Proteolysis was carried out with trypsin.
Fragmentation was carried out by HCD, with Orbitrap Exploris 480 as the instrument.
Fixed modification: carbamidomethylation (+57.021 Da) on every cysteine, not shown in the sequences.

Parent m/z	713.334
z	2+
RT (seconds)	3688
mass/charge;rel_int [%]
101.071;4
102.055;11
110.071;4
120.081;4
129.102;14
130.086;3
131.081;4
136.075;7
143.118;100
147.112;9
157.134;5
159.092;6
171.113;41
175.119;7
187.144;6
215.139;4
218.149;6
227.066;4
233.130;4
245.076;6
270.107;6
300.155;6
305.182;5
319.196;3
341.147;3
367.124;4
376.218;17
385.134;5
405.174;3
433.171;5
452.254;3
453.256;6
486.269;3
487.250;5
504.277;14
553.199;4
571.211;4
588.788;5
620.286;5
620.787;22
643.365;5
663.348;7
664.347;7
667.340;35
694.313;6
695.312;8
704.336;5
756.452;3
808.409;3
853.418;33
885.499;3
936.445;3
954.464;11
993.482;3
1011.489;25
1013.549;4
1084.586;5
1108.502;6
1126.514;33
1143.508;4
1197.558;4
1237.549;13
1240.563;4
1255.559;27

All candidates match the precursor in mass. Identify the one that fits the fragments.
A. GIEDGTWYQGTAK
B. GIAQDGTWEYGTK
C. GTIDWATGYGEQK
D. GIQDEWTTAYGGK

Pick A, GIEDGTWYQGTAK.

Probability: 99%
Marked peaks: 143.118 [a2] | 171.113 [b2] | 667.340 [y6] | 1126.514 [y10] | 853.418 [y7] | 1255.559 [y11] | 1011.489 [y9] | 376.218 [y4] | 129.102 [y1-H2O] | 504.277 [y5] | 1237.549 [y11-H2O] | 954.464 [y8] | 102.055 [imm(E)] | 147.112 [y1] | 136.075 [imm(Y)] | 1108.502 [y10-H2O] | 218.149 [y2] | 300.155 [b3] | 159.092 [imm(W)] | 245.076 [ED internal] | 487.250 [y5-NH3] | 704.336 [precursor-H2O++] | 227.066 [ED-H2O internal] | 101.071 [imm(Q)] | 993.482 [y9-H2O] | 130.086 [y1-NH3] | 486.269 [y5-H2O] | 319.196 [y3]